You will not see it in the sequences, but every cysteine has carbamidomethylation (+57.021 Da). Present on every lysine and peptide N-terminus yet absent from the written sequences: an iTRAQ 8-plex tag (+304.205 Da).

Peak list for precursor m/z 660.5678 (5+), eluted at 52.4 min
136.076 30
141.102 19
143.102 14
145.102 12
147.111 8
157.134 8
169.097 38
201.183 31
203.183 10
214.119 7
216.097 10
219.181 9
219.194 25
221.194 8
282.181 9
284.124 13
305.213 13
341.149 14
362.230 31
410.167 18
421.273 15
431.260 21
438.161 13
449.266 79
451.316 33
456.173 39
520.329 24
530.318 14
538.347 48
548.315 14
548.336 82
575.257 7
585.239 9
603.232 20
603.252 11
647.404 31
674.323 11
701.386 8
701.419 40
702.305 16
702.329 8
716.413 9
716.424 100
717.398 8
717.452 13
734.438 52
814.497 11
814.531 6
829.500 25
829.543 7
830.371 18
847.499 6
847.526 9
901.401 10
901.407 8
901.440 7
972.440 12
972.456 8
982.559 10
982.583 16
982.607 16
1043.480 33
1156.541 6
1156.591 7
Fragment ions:
y_1 +K 451.316
y_2 +S 538.347
y_3 +Y 701.419
y_4 +L 814.497
y_6 +PA 982.583
b_1 +G 362.230
b_2 +S 449.266
b_3 +V 548.336
b_4 +V 647.404
b_5 +S 734.438
b_6 +I 847.526
b_2-H2O 431.260
b_3-H2O 530.318
b_5-H2O 716.424
b_6-H2O 829.500
a_2 421.273
a_3 520.329
int PA-CO 141.102
int PA 169.097
int AAA 214.119
int SQ 216.097
int PAL 282.181
int PGE 284.124
int PGEGD 456.173
Imm-Y 136.076
whole tag 305.213
Top candidate: GSVVSIPGEGDFVQAAALVSQPALYSK
Posterior probability: 0.90
Other contenders: nothing close
Elemental formula: C135[13C]14H240N36[15N]2O45 | Calculated monoisotopic mass: 3297.8070 Da | Error: -1.3 ppm | Order not shown by the fragments: P7-Q21, P22-A23

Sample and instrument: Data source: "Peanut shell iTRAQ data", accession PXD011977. The sample originates from Arachis hypogaea. The sample: run type: fraction series; material: shell; extract: high-pH reversed-phase peptide fraction; itraq channels: mixed treatment conditions. enzyme=trypsin. MS instrument: TripleTOF 5600.